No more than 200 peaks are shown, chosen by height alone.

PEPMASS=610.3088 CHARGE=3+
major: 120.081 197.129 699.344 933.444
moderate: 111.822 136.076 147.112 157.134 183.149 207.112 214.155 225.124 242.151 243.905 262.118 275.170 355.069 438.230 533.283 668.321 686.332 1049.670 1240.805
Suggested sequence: QIESLDPLSFFNYGAK (probable)
PTMs: none
Molecular formula: C85H125N19O26
Calculated monoisotopic mass: 1827.9043 Da
Explained intensity: 61%
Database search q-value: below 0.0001
Measured neutral mass: 1827.905 Da
Stretches of unproven order: Q1-I2, E3-D6, P7-L8, S9-F10, F11-N12, G14-A15
Annotated peaks:
y1: 147.112
y3: 275.170
y4: 438.230
y6: 699.344
y8: 933.444
b2: 242.151
b6: 686.332
b2-NH3: 225.124
b6-H2O: 668.321
a2: 214.155
FN internal: 262.118
imm(F): 120.081
imm(Y): 136.076

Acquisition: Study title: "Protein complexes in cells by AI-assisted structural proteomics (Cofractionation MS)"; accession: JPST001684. Sample organism: Bacillus subtilis subsp. subtilis str. 168. The study maps protein–protein interactions in Bacillus subtilis by combining in-cell crosslinking MS, co-fractionation MS and AlphaFold-Multimer structure prediction. In this co-fractionation dataset, lysates of cells crosslinked in vivo with DSSO and of untreated cells (three replicates each) were separated by size exclusion chromatography and fractions analysed by label-free LC-MS/MS to compare co-elution profiles. Recorded for this sample: strain: 168. Proteins were cut into peptides with trypsin. The instrument in this experiment was Q Exactive.